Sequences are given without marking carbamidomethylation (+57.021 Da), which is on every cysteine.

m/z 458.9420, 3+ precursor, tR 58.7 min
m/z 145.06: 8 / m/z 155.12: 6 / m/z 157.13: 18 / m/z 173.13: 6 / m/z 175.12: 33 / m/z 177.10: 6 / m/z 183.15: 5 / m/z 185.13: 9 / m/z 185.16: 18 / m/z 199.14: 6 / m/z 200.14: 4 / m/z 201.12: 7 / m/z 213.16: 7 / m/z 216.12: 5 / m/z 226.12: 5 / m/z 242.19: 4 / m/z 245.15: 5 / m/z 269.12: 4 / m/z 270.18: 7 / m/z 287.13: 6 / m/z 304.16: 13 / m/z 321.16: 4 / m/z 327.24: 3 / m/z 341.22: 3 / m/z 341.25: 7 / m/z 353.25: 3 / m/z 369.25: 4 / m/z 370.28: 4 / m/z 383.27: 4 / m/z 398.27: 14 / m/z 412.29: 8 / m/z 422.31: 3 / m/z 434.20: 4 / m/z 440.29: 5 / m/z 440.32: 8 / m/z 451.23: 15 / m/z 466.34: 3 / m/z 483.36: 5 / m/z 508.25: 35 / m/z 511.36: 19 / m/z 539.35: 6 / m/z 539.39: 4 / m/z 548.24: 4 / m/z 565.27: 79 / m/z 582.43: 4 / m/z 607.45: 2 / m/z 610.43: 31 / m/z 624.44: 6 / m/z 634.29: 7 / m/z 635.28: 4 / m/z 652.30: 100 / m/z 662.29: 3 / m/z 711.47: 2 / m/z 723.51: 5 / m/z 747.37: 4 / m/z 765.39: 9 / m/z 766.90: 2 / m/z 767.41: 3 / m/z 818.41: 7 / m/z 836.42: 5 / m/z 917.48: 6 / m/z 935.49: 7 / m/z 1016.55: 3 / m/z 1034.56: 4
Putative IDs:
1. VLKVVALSGGFER (secure)
Monoisotopic mass: 1373.8031 Da | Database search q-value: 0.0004 | Observed mass: 1373.804 Da | Residues whose order the peaks leave open: V1-L2
Fragment assignments: 175.12: y1, 304.16: y2, 451.23: y3, 226.12: y3++, 508.25: y4, 565.27: y5, 652.30: y6, 765.39: y7, 836.42: y8, 935.49: y9, 1034.56: y10, 213.16: b2, 341.25: b3, 440.32: b4, 539.39: b5, 610.43: b6, 723.51: b7, 287.13: y2-NH3, 434.20: y3-NH3, 548.24: y5-NH3, 634.29: y6-H2O, 635.28: y6-NH3, 747.37: y7-H2O, 818.41: y8-H2O, 917.48: y9-H2O, 1016.55: y10-H2O, 422.31: b4-H2O, 353.25: b7-H2O++, 185.16: a2, 582.43: a6, 145.06: SG internal, 157.13: AL-CO internal, 173.13: LS-CO internal, 185.13: AL internal, 199.14: VV internal, 201.12: LS internal, 242.19: LK internal, 270.18: VVA internal, 327.24: KVV internal, 383.27: VVAL internal, 398.27: KVVA internal

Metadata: Digestion protease: trypsin. Spectra from Q Exactive.